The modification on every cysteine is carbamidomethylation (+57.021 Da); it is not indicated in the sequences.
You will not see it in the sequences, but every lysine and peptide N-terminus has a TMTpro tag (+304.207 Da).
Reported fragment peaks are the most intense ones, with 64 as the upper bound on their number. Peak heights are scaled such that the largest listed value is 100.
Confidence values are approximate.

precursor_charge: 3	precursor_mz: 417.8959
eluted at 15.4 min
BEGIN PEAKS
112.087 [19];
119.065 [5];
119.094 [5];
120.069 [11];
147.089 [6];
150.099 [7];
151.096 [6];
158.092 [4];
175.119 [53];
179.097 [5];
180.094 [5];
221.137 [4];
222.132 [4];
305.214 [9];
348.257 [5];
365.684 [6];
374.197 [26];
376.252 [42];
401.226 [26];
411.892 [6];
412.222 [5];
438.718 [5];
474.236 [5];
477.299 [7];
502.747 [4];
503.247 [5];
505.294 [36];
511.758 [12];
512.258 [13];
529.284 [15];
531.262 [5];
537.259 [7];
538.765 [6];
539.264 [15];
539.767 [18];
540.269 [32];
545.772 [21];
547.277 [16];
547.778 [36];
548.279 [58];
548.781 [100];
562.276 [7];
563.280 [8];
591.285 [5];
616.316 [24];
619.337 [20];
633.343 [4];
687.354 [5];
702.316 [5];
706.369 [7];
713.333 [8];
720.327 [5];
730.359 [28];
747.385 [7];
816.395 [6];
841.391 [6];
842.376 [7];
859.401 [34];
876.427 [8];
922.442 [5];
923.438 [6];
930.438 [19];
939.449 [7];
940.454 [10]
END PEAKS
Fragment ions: 175.119 y1; 633.343 y5; 747.385 y6; 374.197 y6²⁺; 876.427 y7; 438.718 y7²⁺; 376.252 b1; 505.294 b2; 619.337 b3; 706.369 b4; 158.092 y1-NH3; 401.226 y3-NH3; 529.284 y4-NH3; 616.316 y5-NH3; 730.359 y6-NH3; 365.684 y6-NH3²⁺; 859.401 y7-NH3; 348.257 a1; 477.299 a2; 411.892 prec-H2O³⁺; 412.222 prec-NH3³⁺; 112.087 R-NH3 immonium; 305.214 tag ion
Peptide call: AENSQSRR
ID confidence: secure
Also possible: nothing close
Modifications: only the fixed ones | Formula: C43[13C]7H87N17[15N]2O18 | Share of listed intensity explained: 43% | Bonds covered: 5 of 7 | Precursor neutral mass: 1250.666 Da | Residues the ladder does not order: Q5-R7

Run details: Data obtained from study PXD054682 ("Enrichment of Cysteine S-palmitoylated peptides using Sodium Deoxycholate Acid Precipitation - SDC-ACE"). The study's record names Acyrthosiphon pisum and Mus musculus. The study introduces SDC-ACE, an enrichment method for S-palmitoylated peptides based on their co-precipitation with sodium deoxycholate under acidic conditions. It is applied to mouse brain, to six mouse tissues compared by TMTpro labelling, and to brains of diabetic db/db mice versus wild type. Sample conditions: material: tissue membrane protein fraction (pooled TMT mix of six tissues); tmt channels: kidney, heart, brain, liver, brown adipose tissue, white adipose tissue (2 replicates each), tissue mixture; extract: SDC-ACE enriched de-palmitoylated peptides; method: TMTpro labelling, high pH RP fractionation, Orbitrap Exploris 480, HCD; fraction: high pH fraction 05. The protease used was trypsin. Fragment ions were generated by HCD.